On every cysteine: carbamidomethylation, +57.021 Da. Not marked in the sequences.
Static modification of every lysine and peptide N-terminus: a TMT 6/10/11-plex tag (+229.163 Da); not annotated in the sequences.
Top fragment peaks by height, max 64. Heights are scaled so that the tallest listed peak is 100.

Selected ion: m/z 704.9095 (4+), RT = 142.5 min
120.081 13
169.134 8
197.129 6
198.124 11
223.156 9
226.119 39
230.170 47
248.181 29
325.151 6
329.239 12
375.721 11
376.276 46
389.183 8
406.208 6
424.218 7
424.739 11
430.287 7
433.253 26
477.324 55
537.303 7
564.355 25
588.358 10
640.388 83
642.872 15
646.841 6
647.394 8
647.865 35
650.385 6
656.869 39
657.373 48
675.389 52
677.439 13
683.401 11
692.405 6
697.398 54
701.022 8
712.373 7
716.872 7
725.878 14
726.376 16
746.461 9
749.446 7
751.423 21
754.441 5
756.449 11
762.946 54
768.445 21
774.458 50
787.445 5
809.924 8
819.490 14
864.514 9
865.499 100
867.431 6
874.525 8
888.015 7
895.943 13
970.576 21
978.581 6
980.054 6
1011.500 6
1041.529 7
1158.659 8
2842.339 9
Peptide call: VTTGSVPVSM[+15.9949]ATVIIHIPQYTK
Confidence: 0.90
Mods: oxidation on M10
Precursor mass error: +5.9 ppm
Matched intensity: 59%
Bonds covered: 12 of 21
Protein match: Integrin alpha-2 (ITGA2, P17301)
Location: 977-998
Organism: Homo sapiens
Observed mass: 2815.609 Da
Stretches of unproven order: T3-G4, P7-V8, S9-H16
Assignments:
- 169.134: int VP-CO
- 197.129: int VP
- 198.124: int PQ-CO
- 226.119: int PQ
- 230.170: intact tag
- 329.239: b1
- 375.721: y4-H2O++
- 376.276: y1
- 389.183: int PQY
- 424.739: y5-NH3++
- 430.287: b2
- 433.253: y5++
- 477.324: y2
- 588.358: b4
- 640.388: y3
- 647.394: a5
- 657.373: b5-H2O
- 675.389: b5
- 746.461: a6
- 751.423: y4-NH3
- 756.449: b6-H2O
- 768.445: y4
- 774.458: b6
- 865.499: y5
- 970.576: b8
- 978.581: y6

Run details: The analysed material came from Homo sapiens. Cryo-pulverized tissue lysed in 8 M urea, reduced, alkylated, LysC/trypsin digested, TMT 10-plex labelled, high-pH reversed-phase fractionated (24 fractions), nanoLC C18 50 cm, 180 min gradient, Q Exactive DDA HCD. Conditions of this sample: material: lung tissue; clinical group: never-smoker lung adenocarcinoma without EGFR or ALK alteration; extract: tryptic peptides, high-pH reversed-phase fraction, global proteome; fraction: 20. enzyme=trypsin. How were the spectra acquired? On Q Exactive, using HCD.